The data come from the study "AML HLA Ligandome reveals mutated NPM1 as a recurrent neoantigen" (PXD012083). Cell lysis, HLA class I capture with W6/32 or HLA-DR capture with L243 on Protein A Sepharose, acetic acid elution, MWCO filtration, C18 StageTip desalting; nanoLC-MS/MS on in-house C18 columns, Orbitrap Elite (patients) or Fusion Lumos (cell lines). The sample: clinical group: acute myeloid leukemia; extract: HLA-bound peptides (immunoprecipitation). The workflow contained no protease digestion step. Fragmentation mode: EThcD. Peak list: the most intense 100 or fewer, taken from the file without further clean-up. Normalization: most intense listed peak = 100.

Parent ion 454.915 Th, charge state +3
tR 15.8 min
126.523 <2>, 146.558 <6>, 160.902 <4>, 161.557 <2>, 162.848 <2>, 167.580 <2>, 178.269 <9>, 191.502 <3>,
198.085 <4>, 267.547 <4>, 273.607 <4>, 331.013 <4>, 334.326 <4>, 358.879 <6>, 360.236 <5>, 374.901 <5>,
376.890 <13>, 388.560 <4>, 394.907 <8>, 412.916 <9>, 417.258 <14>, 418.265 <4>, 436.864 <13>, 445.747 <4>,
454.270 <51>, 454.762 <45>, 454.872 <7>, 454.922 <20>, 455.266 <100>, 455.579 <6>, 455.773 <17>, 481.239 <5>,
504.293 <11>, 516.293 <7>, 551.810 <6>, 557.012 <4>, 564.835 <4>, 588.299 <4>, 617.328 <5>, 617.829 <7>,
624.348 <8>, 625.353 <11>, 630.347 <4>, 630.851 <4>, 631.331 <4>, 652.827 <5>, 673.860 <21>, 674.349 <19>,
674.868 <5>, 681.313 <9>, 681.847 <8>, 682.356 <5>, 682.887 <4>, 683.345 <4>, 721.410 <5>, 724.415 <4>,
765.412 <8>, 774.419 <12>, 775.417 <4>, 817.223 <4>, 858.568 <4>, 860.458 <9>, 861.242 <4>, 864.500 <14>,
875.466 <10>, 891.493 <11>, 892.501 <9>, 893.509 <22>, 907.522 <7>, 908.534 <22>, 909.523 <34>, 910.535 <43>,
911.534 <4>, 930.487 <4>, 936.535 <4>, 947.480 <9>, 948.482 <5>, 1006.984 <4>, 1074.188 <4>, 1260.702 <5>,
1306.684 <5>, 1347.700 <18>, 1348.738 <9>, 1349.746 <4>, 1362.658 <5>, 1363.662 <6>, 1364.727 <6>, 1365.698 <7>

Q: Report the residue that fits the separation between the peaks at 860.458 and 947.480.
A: The spacing comes out at 87.022. That corresponds to serine (S), residue mass 87.032.

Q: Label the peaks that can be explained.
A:
860.458	z8
947.480	z9
630.347	z12^2+
360.236	c3
417.258	c4
504.293	c5
774.419	c8
875.466	c9
516.293	c10^2+
551.810	c11^2+
617.328	c12^2+
418.265	c4 isotope
617.829	c12^2+ isotope
630.851	z12^2+ isotope
775.417	c8 isotope
948.482	z9 isotope

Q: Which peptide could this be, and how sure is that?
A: SRVGSAAQTRAMK [99%]

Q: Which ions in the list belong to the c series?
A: c3, c4, c5, c8, c9, c10, c11 and c12.

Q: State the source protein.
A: ATP synthase F(1) complex subunit alpha, mitochondrial (ATP5F1A, P25705), residues 415 to 427.